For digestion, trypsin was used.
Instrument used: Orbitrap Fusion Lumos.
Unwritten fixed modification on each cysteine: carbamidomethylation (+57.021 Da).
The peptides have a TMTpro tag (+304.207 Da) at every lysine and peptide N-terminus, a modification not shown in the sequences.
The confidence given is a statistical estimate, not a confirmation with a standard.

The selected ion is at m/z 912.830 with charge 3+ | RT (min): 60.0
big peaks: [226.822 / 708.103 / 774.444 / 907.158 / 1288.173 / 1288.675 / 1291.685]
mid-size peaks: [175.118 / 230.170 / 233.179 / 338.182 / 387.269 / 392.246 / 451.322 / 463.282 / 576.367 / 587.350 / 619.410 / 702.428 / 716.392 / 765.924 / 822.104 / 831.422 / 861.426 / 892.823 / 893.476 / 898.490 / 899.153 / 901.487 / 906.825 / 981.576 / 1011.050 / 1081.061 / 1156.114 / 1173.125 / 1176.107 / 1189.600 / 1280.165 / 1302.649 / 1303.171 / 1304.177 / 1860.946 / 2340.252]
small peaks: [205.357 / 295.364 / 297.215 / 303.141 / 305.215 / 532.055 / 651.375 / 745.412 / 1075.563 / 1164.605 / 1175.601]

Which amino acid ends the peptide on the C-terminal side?
Arginine, symbol R.

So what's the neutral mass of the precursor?
2735.468 Da, obtained as 3 × (m/z − 1.00728).

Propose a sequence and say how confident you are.
SAIFYTSDKQRDEAEIVR
How sure: 0.99

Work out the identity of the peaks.
774.444 → y10^2
907.158 → precursor-NH3^3
716.392 → y6
175.118 → y1
587.350 → y5
576.367 → b3
387.269 → y3
1176.107 → b15^2 13C
1011.050 → b12^2
1173.125 → y17^2
906.825 → precursor-H2O^3
1081.061 → y15^2
1189.600 → b8
463.282 → b2
831.422 → y7
392.246 → b1
765.924 → y10-NH3^2
305.215 → intact tag
1175.601 → b15^2
1075.563 → b13^2
1164.605 → y17-NH3^2

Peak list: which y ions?
y1, y3, y5, y6, y7, y10, y15 and y17.

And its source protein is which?
Peptide methionine sulfoxide reductase MsrA (msrA, Q6MP12), residues 130 to 147.